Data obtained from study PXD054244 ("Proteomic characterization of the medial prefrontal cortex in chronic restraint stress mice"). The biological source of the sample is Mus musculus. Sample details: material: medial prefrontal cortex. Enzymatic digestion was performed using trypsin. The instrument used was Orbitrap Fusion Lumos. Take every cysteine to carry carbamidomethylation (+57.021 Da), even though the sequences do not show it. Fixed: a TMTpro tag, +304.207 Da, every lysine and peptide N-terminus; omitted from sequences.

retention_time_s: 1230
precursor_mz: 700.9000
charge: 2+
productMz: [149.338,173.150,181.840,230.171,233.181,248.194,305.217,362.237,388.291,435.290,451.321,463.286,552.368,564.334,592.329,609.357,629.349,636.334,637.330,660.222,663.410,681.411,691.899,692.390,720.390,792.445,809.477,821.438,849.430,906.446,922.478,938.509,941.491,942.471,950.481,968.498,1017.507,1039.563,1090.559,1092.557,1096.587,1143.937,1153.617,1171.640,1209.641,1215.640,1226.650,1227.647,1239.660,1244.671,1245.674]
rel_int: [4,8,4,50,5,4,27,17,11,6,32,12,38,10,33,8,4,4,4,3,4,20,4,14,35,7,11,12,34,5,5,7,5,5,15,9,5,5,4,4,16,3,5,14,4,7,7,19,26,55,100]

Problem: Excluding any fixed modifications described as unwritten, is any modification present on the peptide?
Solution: Modifications to report: none.

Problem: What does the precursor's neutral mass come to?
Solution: 1399.785 Da. Working: subtract the proton mass 1.00728 from the m/z, then multiply by 2.

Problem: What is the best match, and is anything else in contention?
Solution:
* GTEQETK - 0.99

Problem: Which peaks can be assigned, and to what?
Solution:
552.368	y2
720.390	b4
849.430	b5
592.329	b3
451.321	y1
305.217	intact tag
681.411	y3
362.237	b1
950.481	b6
692.390	precursor-NH3(2+)
463.286	b2
821.438	a5
809.477	y4
564.334	a3
792.445	y4-NH3
938.509	y5
435.290	a2
922.478	a6
1039.563	y6
691.899	precursor-H2O(2+)